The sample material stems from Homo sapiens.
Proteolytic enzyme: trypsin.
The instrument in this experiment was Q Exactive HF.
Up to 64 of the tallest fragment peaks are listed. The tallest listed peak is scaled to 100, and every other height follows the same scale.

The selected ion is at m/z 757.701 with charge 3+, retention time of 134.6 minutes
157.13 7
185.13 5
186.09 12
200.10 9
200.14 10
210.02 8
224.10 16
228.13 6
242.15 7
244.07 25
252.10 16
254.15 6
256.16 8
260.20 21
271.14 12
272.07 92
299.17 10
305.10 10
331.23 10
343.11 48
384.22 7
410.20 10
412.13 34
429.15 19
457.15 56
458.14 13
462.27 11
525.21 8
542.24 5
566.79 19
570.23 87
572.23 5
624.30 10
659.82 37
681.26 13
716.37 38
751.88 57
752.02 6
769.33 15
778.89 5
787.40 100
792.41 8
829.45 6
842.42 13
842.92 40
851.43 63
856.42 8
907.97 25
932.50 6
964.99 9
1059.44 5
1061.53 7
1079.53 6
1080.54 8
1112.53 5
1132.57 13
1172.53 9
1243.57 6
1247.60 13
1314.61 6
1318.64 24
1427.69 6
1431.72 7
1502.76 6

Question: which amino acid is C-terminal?
K, that is, lysine.

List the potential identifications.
{"[-17.0265]-QC[+57.0215]ANLQAAIADAEQRGEMALK": "99%"}

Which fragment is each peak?
157.13,int. AI-CO
185.13,int. AI
186.09,int. AN
200.10,int. QA
200.14,int. NL-CO
228.13,int. NL
242.15,int. LQ
244.07,a2
256.16,int. AAI
260.20,y2
271.14,int. QAA
272.07,b2
299.17,int. ANL
331.23,y3
343.11,b3
384.22,int. LQAA
429.15,a4
457.15,b4
462.27,y4
542.24,a5
566.79,y10++
570.23,b5
624.30,y11++
659.82,y12++
681.26,b6-NH3
716.37,y13++
751.88,y14++
752.02,parent-NH3+++
769.33,b7
778.89,y15-NH3++
787.40,y15++
842.42,y16-H2O++
842.92,y16-NH3++
851.43,y16++
907.97,y17++
932.50,y8
964.99,y18++
1061.53,y9
1080.54,y20++
1132.57,y10
1247.60,y11
1318.64,y12
1431.72,y13
1502.76,y14

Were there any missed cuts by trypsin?
Cleavage was missed after R15, for a total of 1.